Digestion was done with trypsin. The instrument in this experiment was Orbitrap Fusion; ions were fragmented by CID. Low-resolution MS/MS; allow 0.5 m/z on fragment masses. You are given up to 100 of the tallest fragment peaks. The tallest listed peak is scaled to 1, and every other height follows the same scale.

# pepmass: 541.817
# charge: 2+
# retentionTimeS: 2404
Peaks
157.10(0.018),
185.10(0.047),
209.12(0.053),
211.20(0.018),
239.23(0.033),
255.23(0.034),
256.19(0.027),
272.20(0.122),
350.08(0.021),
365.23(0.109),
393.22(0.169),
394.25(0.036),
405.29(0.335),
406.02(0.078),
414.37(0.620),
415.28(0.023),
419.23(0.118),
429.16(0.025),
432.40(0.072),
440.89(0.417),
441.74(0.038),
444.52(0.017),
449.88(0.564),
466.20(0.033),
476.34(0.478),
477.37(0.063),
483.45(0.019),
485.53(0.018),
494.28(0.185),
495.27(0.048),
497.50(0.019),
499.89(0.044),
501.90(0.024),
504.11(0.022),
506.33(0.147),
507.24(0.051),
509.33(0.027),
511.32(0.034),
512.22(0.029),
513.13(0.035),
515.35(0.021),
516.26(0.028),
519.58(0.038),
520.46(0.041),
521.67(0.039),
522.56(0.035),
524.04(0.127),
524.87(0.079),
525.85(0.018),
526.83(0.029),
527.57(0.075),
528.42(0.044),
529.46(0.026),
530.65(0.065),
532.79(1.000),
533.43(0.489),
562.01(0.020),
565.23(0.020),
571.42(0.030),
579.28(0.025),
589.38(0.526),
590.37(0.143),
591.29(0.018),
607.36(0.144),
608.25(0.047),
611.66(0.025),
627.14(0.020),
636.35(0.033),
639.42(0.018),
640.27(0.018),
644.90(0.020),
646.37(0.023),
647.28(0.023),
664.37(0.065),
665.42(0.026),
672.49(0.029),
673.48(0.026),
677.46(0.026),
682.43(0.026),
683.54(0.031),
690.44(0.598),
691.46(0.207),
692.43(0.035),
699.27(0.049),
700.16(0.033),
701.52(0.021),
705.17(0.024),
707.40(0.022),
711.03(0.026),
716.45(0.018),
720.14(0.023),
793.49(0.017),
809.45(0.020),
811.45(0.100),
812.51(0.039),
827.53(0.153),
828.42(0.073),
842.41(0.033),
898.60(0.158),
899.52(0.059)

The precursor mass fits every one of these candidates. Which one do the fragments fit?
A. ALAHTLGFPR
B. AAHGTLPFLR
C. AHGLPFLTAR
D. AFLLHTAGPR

The peptide is ALAHTLGFPR (A).

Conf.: 0.99
Annotation: 185.10 b2, 256.19 b3, 272.20 y2, 365.23 a4, 393.22 b4, 394.25 b4 isotope, 414.37 y7^2+, 419.23 y3, 440.89 y8-H2O^2+, 449.88 y8^2+, 476.34 y4, 477.37 y4 isotope, 494.28 b5, 495.27 b5 isotope, 506.33 y9^2+, 532.79 prec-H2O^2+, 589.38 y5, 590.37 y5 isotope, 607.36 b6, 608.25 b6 isotope, 646.37 b7-H2O, 664.37 b7, 665.42 b7 isotope, 672.49 y6-H2O, 690.44 y6, 691.46 y6 isotope, 793.49 b8-H2O, 809.45 y7-H2O, 811.45 b8, 812.51 b8 isotope, 827.53 y7, 828.42 y7 isotope, 898.60 y8, 899.52 y8 isotope